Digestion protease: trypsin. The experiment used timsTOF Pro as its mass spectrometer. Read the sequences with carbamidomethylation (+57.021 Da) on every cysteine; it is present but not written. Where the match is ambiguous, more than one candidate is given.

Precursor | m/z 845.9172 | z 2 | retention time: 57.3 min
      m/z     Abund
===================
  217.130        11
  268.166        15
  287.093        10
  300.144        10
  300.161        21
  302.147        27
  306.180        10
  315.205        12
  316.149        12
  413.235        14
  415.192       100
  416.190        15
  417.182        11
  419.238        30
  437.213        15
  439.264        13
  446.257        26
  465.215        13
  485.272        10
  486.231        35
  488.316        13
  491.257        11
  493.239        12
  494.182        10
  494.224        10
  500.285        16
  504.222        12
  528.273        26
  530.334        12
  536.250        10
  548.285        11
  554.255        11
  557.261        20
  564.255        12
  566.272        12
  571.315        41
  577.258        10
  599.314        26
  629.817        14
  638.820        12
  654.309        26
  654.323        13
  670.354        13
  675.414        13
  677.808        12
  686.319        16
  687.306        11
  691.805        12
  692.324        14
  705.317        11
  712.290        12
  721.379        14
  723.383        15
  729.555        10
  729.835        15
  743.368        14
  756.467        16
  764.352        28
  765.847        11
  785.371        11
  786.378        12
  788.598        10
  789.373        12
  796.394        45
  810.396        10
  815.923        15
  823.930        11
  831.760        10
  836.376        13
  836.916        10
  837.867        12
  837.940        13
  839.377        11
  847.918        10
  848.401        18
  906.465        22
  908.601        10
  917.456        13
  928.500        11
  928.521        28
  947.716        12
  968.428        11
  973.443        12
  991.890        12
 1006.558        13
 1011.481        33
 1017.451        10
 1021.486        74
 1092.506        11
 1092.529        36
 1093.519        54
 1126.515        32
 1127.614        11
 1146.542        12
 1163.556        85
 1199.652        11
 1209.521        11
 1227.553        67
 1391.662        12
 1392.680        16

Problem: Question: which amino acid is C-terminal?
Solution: Lysine [K].

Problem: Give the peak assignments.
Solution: 446.257 [y4], 721.379 [y6], 906.465 [y8], 1021.486 [y9], 1092.529 [y10], 1163.556 [y11], 638.820 [y12²⁺], 1391.662 [y13], 789.373 [y14²⁺], 300.161 [b2], 415.192 [b3], 528.273 [b4], 599.314 [b5], 670.354 [b6], 785.371 [b7], 1146.542 [y11-NH3], 629.817 [y12-H2O²⁺], 1227.553 [b11-H2O], 571.315 [a5], 836.916 [p-H2O²⁺], 486.231 [int(WDLA)]

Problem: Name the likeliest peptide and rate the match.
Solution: LWDLAADGQQFGEIK
Est. probability: 0.99

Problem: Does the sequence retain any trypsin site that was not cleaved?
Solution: No missed cleavages.

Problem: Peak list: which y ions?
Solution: y4, y6, y8, y9, y10, y11, y12, y13 and y14.